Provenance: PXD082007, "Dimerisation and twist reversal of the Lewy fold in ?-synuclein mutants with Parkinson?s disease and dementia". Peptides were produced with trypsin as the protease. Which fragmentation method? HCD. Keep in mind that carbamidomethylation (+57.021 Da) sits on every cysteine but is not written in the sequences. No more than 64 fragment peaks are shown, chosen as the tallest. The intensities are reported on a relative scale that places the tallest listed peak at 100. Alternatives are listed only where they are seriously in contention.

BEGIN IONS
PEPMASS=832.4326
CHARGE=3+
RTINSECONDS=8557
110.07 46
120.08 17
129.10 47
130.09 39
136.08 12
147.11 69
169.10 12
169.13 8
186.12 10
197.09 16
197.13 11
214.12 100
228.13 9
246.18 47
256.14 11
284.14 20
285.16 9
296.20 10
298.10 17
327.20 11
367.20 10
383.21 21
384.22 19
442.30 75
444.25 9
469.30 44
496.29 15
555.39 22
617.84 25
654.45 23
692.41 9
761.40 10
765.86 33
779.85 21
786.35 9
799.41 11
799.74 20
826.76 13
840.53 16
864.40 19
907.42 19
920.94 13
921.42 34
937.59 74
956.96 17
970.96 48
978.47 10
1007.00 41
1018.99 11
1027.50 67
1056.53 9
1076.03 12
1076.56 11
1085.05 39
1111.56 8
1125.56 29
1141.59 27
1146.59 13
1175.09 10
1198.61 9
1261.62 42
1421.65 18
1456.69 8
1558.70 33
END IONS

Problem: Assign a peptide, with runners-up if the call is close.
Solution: VNLGVGAYRTDDCHPWVLPVVK (high)

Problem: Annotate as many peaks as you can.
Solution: y1 (147.11) | y2 (246.18) | y4 (442.30) | y5 (555.39) | y6 (654.45) | y7 (840.53) | y8 (937.59) | y8^2 (469.30) | y10^2 (617.84) | y17^2 (1007.00) | y18^2 (1056.53) | y19^2 (1085.05) | y20^2 (1141.59) | y20^3 (761.40) | y21^2 (1198.61) | y21^3 (799.41) | b2 (214.12) | b3 (327.20) | b4 (384.22) | b11 (1146.59) | b12 (1261.62) | b13 (1421.65) | b14 (1558.70) | b14^2 (779.85) | b16^2 (921.42) | b17^2 (970.96) | b18^2 (1027.50) | b19^2 (1076.03) | b20^2 (1125.56) | b21^2 (1175.09) | y1-H2O (129.10) | y1-NH3 (130.09) | b2-NH3 (197.09) | b4-NH3 (367.20) | b18-NH3^2 (1018.99) | a2 (186.12) | precursor-NH3^3 (826.76) | int PV-CO (169.13) | int PV (197.13) | int NL (228.13) | int PW-CO (256.14) | int PW (284.14) | int NLG (285.16) | int PVV (296.20) | int CH (298.10) | int PWV (383.21) | int PWVL (496.29) | int PWVLPV (692.41) | Imm-H (110.07) | Imm-Y (136.08) | y21^3 M+1 (799.74)